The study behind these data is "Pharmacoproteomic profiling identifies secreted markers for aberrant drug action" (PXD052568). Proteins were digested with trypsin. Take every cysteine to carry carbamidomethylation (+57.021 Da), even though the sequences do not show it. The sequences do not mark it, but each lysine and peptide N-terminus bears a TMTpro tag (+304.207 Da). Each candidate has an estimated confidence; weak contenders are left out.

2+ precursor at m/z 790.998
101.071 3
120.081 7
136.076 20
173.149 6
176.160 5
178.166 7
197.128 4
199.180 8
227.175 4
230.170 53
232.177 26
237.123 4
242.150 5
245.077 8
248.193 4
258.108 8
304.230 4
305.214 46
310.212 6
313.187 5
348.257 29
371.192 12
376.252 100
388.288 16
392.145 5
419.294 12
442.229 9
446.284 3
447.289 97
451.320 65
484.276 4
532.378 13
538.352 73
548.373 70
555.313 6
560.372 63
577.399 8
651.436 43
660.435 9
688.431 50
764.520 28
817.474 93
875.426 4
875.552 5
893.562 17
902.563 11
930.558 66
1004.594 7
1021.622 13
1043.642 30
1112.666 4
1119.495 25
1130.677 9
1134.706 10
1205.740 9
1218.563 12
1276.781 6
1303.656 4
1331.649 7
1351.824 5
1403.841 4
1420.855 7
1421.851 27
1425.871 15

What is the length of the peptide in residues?
The peptide is 9 residues long.

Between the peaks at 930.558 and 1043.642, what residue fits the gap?
Peak-to-peak difference 113.084; matches leucine or isoleucine (L/I), residue mass 113.084.

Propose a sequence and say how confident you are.
AALQELLSK
Confidence: near certain

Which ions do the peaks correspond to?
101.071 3 imm(Q)
120.081 7 unknown
136.076 20 unknown
173.149 6 unknown
176.160 5 unknown
178.166 7 unknown
197.128 4 unknown
199.180 8 int. LL-28
227.175 4 int. LL
230.170 53 unknown
232.177 26 unknown
237.123 4 unknown
242.150 5 int. LQ
245.077 8 unknown
248.193 4 unknown
258.108 8 int. QE
304.230 4 unknown
305.214 46 cleaved tag
310.212 6 unknown
313.187 5 int. ALQ
348.257 29 a1
371.192 12 int. LQE
376.252 100 b1
388.288 16 unknown
392.145 5 unknown
419.294 12 a2
442.229 9 int. ALQE
446.284 3 unknown
447.289 97 b2
451.320 65 y1
484.276 4 int. LQEL
532.378 13 a3
538.352 73 y2
548.373 70 unknown
555.313 6 unknown
560.372 63 b3
577.399 8 unknown
651.436 43 y3
660.435 9 a4
688.431 50 b4
764.520 28 y4
817.474 93 b5
875.426 4 unknown
875.552 5 y5-18
893.562 17 y5
902.563 11 a6
930.558 66 b6
1004.594 7 y6-17
1021.622 13 y6
1043.642 30 b7
1112.666 4 b8-18
1119.495 25 unknown
1130.677 9 b8
1134.706 10 y7
1205.740 9 y8
1218.563 12 unknown
1276.781 6 unknown
1303.656 4 unknown
1331.649 7 unknown
1351.824 5 unknown
1403.841 4 unknown
1420.855 7 unknown
1421.851 27 unknown
1425.871 15 unknown

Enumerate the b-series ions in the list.
b1, b2, b3, b4, b5, b6, b7 and b8.

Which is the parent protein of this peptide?
Small ribosomal subunit protein eS25 (RPS25, P62851), residues 86 to 94.